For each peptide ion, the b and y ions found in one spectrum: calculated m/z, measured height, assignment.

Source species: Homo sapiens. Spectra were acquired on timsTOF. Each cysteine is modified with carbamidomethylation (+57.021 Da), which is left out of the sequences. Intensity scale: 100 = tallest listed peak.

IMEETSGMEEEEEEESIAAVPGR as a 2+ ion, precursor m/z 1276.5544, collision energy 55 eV
[
329.193/55 <y3>
499.299/48 <y5>
570.336/54 <y6>
683.420/32 <y7>
691.297/49 <b6>
748.318/65 <b7>
879.359/100 <b8>
]

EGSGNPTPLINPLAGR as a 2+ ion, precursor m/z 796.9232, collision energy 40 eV
[
445.168/100 <b5>
513.314/50 <y5>
627.357/59 <y6>
643.268/45 <b7>
740.441/84 <y7>
950.578/74 <y9>
1051.626/46 <y10>
1148.679/59 <y11>
]

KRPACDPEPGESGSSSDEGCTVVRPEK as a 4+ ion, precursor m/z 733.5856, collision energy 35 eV
[
364.679/63 <b6²⁺>
413.205/40 <b7²⁺>
453.293/37 <b4>
477.727/46 <b8²⁺>
529.309/10 <y4>
554.764/26 <b10²⁺>
628.378/59 <y5>
662.801/56 <b12²⁺>
688.827/100 <y12²⁺>
691.312/16 <b13²⁺>
727.446/39 <y6>
728.351/63 <b6>
734.828/56 <b14²⁺>
828.494/51 <y7>
940.918/64 <y18²⁺>
954.446/54 <b8>
989.445/56 <y19²⁺>
1053.966/39 <y20²⁺>
1174.589/26 <y10>
1468.649/16 <b14>
]